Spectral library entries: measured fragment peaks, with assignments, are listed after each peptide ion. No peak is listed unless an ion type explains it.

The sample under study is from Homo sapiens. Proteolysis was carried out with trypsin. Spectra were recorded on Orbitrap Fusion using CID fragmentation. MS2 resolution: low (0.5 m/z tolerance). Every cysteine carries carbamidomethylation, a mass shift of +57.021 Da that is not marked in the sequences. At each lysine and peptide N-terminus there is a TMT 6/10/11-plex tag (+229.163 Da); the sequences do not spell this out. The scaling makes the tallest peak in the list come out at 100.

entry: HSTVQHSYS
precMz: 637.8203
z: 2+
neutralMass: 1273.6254
mz_array: [367.2,460.5,475.2,493.3,504.0,555.2,585.3,603.3,604.3,628.8,654.4,655.4,782.5,783.4,908.5,919.5,920.6]
intensity_array: [3.1,53.3,6.3,14.9,100.0,5.2,27.4,2.7,5.0,29.0,16.3,4.9,50.3,23.2,3.0,9.9,4.8]
label: ["b1","b6^2","y4-H2O","y4","b7^2","b3","b8^2","y5-H2O","y5-NH3","parent-H2O^2","b4","b4 M+1","b5","b5 M+1","y8","b6","b6 M+1"]
Chance of being right: 99%

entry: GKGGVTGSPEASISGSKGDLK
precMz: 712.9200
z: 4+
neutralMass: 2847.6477
mz_array: [429.4,479.9,489.4,490.4,508.5,552.0,582.0,661.5,665.1,681.8,725.7,744.0,761.2,787.6,791.4,874.1,946.1,996.7,1102.7]
intensity_array: [14.0,10.9,53.0,9.9,21.3,56.8,19.7,10.1,34.4,12.9,20.5,25.2,34.3,91.0,12.6,100.0,21.3,20.0,20.4]
label: ["b5^2","b6^2","y2","y2 M+1","b7^2","b8^2","y7^2","y4","b10^2","y9^2","y10^2","b12^2","y11^2","b19^3","b13-H2O^2","y13^2","y15^2","y16^2","b8"]
Chance of being right: 99%